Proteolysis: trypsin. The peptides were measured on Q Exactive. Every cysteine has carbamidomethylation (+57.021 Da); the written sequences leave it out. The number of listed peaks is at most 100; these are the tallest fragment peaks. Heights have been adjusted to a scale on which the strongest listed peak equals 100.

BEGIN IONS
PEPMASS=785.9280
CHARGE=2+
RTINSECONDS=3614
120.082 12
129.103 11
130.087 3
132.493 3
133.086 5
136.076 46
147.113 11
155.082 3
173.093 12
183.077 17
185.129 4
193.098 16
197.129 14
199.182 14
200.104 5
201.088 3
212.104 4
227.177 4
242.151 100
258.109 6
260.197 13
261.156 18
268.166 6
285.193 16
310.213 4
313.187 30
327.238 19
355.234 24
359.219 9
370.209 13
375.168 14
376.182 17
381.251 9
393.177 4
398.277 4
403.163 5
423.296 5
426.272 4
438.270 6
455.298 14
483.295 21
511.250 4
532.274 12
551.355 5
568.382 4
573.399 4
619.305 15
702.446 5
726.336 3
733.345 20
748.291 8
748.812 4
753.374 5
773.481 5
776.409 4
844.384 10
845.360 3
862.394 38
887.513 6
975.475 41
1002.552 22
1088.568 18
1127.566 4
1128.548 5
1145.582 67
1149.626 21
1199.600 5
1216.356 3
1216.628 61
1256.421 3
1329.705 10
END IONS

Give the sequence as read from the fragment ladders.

Precursor m/z 785.9280 at 2+ works out to 1569.841 Da neutral mass.

y-ion ladder, read starting at the C-terminus, from H2O plus a proton (19.018):
y1 147.113: +128.095 = K
y2 261.156: +114.043 = N
y3 376.182: +115.026 = D
y? 532.274: +156.092 = a mass that would fit R, or G + V
y? 619.305: +87.031 = S
y? 733.345: +114.040 = N
y? 862.394: +129.049 = E
y? 975.475: +113.081 = L/I
y? 1088.568: +113.093 = L/I
y? 1145.582: +57.014 = G
y? 1216.628: +71.046 = A
y? 1329.705: +113.077 = L/I
MH+ - last y ion: 241.14 = a mass that would fit L/I + Q

b series, reading in from the N-terminus, initial value a proton (1.007):
b? 242.151: +241.144 = a mass that would fit L/I + Q
b? 355.234: +113.083 = L/I
b? 426.272: +71.038 = A
b? 483.295: +57.023 = G

The steps fix {241.144}LAGLLENS{156.092}DNK, where a mass stands for residues that they leave open. L = Leu or Ile.

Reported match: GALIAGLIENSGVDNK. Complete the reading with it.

GAL weighs 241.143, for the gap of 241.144.
GV weighs 156.090, for the gap of 156.092.
Its calculated mass is 1569.836 Da, and the precursor gives 1569.841.

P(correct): 0.99
Identified fragments: 129.103 y1-H2O, 130.087 y1-NH3, 147.113 y1, 185.129 AL internal, 199.182 LI-CO internal, 227.177 LI internal, 242.151 b3, 261.156 y2, 327.238 a4, 355.234 b4, 376.182 y3, 398.277 a5, 426.272 b5, 455.298 a6, 483.295 b6, 532.274 y5, 619.305 y6, 733.345 y7, 844.384 y8-H2O, 845.360 y8-NH3, 862.394 y8, 975.475 y9, 1088.568 y10, 1127.566 y11-H2O, 1128.548 y11-NH3, 1145.582 y11, 1199.600 y12-NH3, 1216.628 y12, 1329.705 y13
Another precursor seems to contribute: EAGYFDNAETLVLK (2+, m/z 785.40): 201.088 b2, 258.109 b3, 260.197 y2, 573.399 y5, 702.446 y6, 773.481 y7, 1002.552 y9